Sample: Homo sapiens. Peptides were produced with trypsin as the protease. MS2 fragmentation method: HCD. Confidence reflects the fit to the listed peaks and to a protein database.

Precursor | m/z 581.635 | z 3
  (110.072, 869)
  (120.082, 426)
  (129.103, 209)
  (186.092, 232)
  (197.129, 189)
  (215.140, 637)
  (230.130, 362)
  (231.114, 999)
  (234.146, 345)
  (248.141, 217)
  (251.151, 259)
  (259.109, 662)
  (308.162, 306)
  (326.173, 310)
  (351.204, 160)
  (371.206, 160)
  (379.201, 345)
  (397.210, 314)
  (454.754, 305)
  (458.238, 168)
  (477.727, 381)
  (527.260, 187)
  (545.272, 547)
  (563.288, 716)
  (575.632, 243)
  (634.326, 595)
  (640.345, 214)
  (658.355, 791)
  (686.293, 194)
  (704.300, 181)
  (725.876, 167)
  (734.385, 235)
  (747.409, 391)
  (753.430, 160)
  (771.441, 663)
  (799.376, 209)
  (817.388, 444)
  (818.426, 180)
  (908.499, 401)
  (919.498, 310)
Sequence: QFGSNTSLHLLSSHSK
Reliability: confident
Elemental formula: C75H119N23O25 | Calculated monoisotopic mass: 1741.8747 Da | Matched intensity: 60% | Protein: Transmembrane protein 200A (TMEM200A, Q86VY9) | Location: 381-396 | Neutral mass: 1741.883 Da
Annotated peaks: immonium H = 110.072, immonium F = 120.082, y1-H2O = 129.103, y2 = 234.146, a2 = 248.141, int LH = 251.151, b2-NH3 = 259.109, y3 = 371.206, y8++ = 454.754, y4 = 458.238, b9-H2O++ = 477.727, y5-H2O = 527.260, y5 = 545.272, precursor-H2O+++ = 575.632, b12-H2O++ = 634.326, y6-H2O = 640.345, y6 = 658.355, b7-H2O = 704.300, y14-NH3++ = 725.876, y14++ = 734.385, y7-H2O = 753.430, y7 = 771.441, b8-H2O = 817.388, y8 = 908.499